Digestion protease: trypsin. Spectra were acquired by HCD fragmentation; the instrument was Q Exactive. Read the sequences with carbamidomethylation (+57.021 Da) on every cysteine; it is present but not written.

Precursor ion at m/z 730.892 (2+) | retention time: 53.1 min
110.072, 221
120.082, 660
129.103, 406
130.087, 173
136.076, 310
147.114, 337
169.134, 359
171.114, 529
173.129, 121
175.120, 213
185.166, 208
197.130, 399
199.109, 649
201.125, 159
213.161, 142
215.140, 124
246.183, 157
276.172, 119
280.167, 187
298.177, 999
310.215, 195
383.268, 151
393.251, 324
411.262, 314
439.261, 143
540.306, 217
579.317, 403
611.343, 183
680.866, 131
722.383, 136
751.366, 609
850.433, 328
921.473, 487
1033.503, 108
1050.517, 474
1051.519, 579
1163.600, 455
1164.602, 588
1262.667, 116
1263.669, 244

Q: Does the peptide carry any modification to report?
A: No, nothing to report.

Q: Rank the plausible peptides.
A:
1. TPVLEAVGDGEFVK: almost certain, 99%

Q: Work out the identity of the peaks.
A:
* 120.08 = imm F
* 129.10 = y1-H2O+
* 130.09 = y1-NH3+
* 147.11 = y1+
* 169.13 = internal PV-CO
* 171.11 = a2+
* 185.17 = internal VL-CO
* 197.13 = internal PV
* 199.11 = b2+
* 213.16 = internal VL
* 246.18 = y2+
* 280.17 = b3-H2O+
* 298.18 = b3+
* 310.22 = internal PVL
* 383.27 = a4+
* 393.25 = y3+
* 411.26 = b4+
* 540.31 = b5+
* 579.32 = y5+
* 611.34 = b6+
* 722.38 = precursor-NH3++
* 751.37 = y7+
* 850.43 = y8+
* 921.47 = y9+
* 1050.52 = y10+
* 1051.52 = y10+ M+1
* 1163.60 = y11+
* 1164.60 = y11+ M+1
* 1262.67 = y12+